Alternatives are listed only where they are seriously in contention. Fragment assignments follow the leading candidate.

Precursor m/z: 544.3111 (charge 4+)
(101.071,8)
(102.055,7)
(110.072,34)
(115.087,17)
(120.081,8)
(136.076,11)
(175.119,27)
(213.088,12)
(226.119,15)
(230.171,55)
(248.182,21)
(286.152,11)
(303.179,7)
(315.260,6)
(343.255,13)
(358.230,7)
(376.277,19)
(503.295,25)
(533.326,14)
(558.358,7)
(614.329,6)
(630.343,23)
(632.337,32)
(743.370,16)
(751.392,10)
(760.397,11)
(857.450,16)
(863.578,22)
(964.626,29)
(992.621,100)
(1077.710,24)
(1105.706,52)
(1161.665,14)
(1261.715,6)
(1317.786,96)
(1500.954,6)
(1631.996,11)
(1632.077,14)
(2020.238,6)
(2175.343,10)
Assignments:
175.119,y_1
303.179,y_2
503.295,y_4
632.337,y_5
760.397,y_6
857.450,y_7
343.255,b_1
863.578,b_3
992.621,b_4
1105.706,b_5
1317.786,b_7
286.152,y_2-17
614.329,y_5-18
743.370,y_6-17
315.260,a_1
964.626,a_4
1077.710,a_5
213.088,PD internal
226.119,PQ internal
101.071,immonium Q
102.055,immonium E
136.076,immonium Y
230.171,whole tag
Peptide candidates:
#1 (tmt)-LYK(tmt)ELPDPQESIQR	very high
Mods: a TMT 6/10/11-plex tag on the N-terminus and a TMT 6/10/11-plex tag on K3
Calculated mass: 2173.2149 Da
Mass error: +0.2 ppm
Matched intensity: 73%
Bond coverage: 10 of 13
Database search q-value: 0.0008
Protein match: Serotransferrin (TF, Q29443)
Location: 153-166
Organism: Bos taurus
Observed mass: 2173.215 Da
Order not fixed by the main ion series: Y2-K3, P6-D7, S11-I12

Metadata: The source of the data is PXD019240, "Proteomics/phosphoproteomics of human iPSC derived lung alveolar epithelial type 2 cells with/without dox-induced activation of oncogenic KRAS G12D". Derived from Homo sapiens. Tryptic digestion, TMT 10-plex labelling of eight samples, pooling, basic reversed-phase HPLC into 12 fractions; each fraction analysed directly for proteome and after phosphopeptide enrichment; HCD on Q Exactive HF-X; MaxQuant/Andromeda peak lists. Sample details: strain: iPSC line with NKX2-1 GFP and SFTPC tdTomato reporters; material: iPSC-derived alveolar epithelial type 2 cells; genotype: doxycycline-inducible KRAS G12D in AAVS1; extract: whole proteome; tmt mix: doxycycline vs vehicle. The proteins had been digested by trypsin. Analysis was carried out on Q Exactive HF-X. Where isotope peaks gave a fragment's charge, it was converted to its singly charged m/z.